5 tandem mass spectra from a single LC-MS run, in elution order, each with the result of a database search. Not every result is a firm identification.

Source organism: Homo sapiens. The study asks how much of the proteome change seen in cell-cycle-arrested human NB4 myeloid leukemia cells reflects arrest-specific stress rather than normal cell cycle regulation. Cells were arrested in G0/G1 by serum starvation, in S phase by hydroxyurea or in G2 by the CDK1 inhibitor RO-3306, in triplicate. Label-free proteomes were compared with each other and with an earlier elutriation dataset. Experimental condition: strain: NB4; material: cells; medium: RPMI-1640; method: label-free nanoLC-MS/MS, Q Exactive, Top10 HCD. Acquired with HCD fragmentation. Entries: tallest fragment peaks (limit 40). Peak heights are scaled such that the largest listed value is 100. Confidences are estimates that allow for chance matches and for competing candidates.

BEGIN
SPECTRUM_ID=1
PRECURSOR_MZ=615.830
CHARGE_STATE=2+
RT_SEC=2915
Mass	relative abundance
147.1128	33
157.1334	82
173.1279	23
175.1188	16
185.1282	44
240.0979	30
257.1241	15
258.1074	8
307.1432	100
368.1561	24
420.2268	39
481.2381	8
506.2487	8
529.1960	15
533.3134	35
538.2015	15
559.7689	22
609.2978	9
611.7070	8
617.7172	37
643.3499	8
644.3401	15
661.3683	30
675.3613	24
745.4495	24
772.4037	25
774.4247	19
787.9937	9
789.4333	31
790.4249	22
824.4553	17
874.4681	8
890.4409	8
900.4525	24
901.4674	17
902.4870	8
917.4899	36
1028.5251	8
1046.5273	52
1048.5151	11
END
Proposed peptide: ALEQQQLIC(+57.02)K
Match confidence: high
Other possibilities: none close
Theoretical neutral mass: 1229.6438 Da | Protein match: Calcium homeostasis endoplasmic reticulum protein (CHERP, Q8IWX8) | Location: 61-70
Assignments: 307.1432 y2; 157.1334 a2; 1046.5273 y8; 185.1282 b2; 420.2268 y3; 917.4899 y7; 533.3134 y4; 147.1128 y1; 789.4333 y6; 240.0979 internal-EQ-H2O; 661.3683 y5; 772.4037 y6-NH3; 900.4525 y7-NH3; 257.1241 internal-QQ; 644.3401 y5-NH3; 1028.5251 y8-H2O; 258.1074 internal-EQ

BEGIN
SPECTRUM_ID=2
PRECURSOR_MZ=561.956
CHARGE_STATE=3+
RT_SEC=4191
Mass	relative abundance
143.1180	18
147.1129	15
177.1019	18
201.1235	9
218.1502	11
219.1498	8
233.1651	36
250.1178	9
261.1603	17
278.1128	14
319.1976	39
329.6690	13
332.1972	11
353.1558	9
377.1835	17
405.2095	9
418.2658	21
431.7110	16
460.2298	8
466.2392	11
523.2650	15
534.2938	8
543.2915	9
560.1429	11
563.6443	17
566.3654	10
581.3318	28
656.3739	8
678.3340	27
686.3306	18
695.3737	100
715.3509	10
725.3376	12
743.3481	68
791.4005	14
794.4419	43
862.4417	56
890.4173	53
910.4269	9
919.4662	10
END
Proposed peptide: AGHSLGYGFVNYVTAK
Match confidence: high
Other possibilities: none close
Theoretical neutral mass: 1682.8417 Da | Protein match: ELAV-like protein 1 (ELAVL1, Q15717) | Location: 57-72
Assignments: 695.3737 y6; 743.3481 b8; 890.4173 b9; 794.4419 y7; 319.1976 y3; 581.3318 y5; 418.2658 y4; 686.3306 b7; 377.1835 internal-VNY; 523.2650 b6; 147.1129 y1; 278.1128 internal-NY; 725.3376 b8-H2O; 466.2392 b5; 218.1502 y2; 715.3509 a8; 250.1178 internal-NY-CO; 353.1558 b4; 201.1235 y2-NH3

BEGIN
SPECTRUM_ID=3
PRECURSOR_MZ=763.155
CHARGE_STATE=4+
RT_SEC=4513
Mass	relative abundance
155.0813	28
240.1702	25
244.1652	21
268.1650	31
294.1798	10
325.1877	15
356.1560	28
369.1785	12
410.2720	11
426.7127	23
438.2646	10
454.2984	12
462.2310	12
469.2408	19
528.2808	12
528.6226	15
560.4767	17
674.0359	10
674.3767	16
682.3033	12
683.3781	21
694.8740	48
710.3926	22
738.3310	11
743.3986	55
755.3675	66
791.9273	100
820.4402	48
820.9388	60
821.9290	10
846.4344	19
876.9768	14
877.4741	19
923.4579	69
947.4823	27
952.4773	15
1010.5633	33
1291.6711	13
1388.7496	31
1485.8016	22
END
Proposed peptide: (+43.01)-M(+15.99)LQQSTNPAPGILGPPPPSFHLGGPAVGPR
Match confidence: fairly high
Other possibilities: none close
Theoretical neutral mass: 3048.5604 Da | Protein match: Matrin-3 (MATR3, P43243) | Location: 344-373
Assignments: 791.9273 y16 2+; 820.9388 y17 2+ isotope; 743.3986 y15 2+; 820.4402 y17 2+; 694.8740 y14 2+; 1010.5633 y21 2+; 268.1650 internal-PGI; 1388.7496 y14; 710.3926 y8; 1485.8016 y15; 877.4741 y18 2+ isotope; 674.3767 y21 3+ isotope; 325.1877 internal-LGGP; 876.9768 y18 2+; 1291.6711 y13; 528.2808 y16 3+; 674.0359 y21 3+

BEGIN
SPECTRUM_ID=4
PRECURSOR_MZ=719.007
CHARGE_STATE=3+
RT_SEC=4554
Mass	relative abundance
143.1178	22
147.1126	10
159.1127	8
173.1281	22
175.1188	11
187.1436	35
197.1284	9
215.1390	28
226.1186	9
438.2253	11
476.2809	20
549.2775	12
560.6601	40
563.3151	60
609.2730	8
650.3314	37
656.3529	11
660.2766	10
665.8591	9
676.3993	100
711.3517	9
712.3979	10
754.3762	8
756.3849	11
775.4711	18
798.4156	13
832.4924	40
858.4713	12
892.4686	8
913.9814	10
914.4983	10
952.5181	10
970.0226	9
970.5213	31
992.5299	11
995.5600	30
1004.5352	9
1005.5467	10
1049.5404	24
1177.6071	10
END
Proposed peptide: SLQNC(+57.02)C(+57.02)LTGAGC(+57.02)GVLSSTLR via the M+1 peak
Match confidence: medium
Other possibilities: SLQN(+0.98)C(+57.02)C(+57.02)LTGAGC(+57.02)GVLSSTLR [very low]
Protein match: Ribonuclease inhibitor (RNH1, P13489) | Location: 91-110
Assignments, assuming the first: 676.3993 y6; 563.3151 y5; 832.4924 y8; 187.1436 internal-LT-CO; 215.1390 internal-LT; 1049.5404 y10; 173.1281 a2; 476.2809 y4; 775.4711 y7; 992.5299 y9; 175.1188 y1; 1177.6071 y12; 197.1284 internal-LT-H2O

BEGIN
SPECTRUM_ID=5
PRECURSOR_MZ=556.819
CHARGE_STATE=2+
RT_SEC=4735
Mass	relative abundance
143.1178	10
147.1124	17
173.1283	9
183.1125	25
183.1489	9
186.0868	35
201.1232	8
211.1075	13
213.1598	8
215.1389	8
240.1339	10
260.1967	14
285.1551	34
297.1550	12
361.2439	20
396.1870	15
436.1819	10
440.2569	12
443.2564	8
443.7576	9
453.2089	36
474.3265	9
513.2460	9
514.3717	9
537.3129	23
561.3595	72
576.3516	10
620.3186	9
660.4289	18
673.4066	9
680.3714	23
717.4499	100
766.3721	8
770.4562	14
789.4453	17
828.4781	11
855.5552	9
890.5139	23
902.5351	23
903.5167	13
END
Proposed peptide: (-17.03)-QVGQGVSLTLK
Match confidence: high
Other possibilities: none close
Theoretical neutral mass: 1111.6237 Da | Protein match: Protein RRP5 homolog (PDCD11, Q14690) | Location: 971-981
Assignments: 717.4499 y7; 561.3595 y5; 453.2089 b5; 186.0868 internal-GQ; 285.1551 internal-VGQ; 183.1125 a2; 902.5351 y9; 361.2439 y3; 660.4289 y6; 147.1124 y1; 396.1870 b4; 260.1967 y2; 211.1075 b2; 828.4781 y8-NH3; 436.1819 b5-NH3; 240.1339 a3; 474.3265 y4; 173.1283 internal-SL-CO; 443.7576 y9-NH3 2+ isotope; 215.1389 internal-LT; 201.1232 internal-SL; 443.2564 y9-NH3 2+